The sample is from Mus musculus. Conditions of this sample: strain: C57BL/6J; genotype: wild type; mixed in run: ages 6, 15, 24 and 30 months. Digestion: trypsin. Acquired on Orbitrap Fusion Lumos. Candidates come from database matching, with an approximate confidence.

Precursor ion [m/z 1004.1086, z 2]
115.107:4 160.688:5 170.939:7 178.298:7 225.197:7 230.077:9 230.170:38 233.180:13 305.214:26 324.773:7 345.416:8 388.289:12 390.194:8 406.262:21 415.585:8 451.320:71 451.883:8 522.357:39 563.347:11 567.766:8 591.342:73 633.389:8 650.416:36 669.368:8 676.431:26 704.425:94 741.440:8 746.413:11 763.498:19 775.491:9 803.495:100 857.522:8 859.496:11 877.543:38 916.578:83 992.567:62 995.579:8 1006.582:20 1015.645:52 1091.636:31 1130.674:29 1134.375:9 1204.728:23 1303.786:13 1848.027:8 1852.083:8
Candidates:
1) (+304.21)-TGQIVLVN(+0.98)NIQAK(+304.21) [99%]
Modified residues: a TMTpro tag on the N-terminus, deamidation on N8 and a TMTpro tag on K13
Error: +0.3 ppm
Explained intensity: 78%
Bond coverage: 11 of 12
Taxon: Mus musculus
Measured neutral mass: 2006.203 Da
Residues whose order the peaks leave open: G2-Q3
Peaks accounted for: 230.077 (int N(+0.98)N) | 305.214 (cleaved tag) | 406.262 (b1) | 451.320 (y1) | 522.357 (y2) | 563.347 (a3) | 591.342 (b3) | 633.389 (y3-17) | 650.416 (y3) | 676.431 (a4) | 704.425 (b4) | 763.498 (y4) | 803.495 (b5) | 877.543 (y5) | 916.578 (b6) | 992.567 (y6) | 1015.645 (b7) | 1091.636 (y7) | 1130.674 (b8) | 1204.728 (y8) | 1303.786 (y9)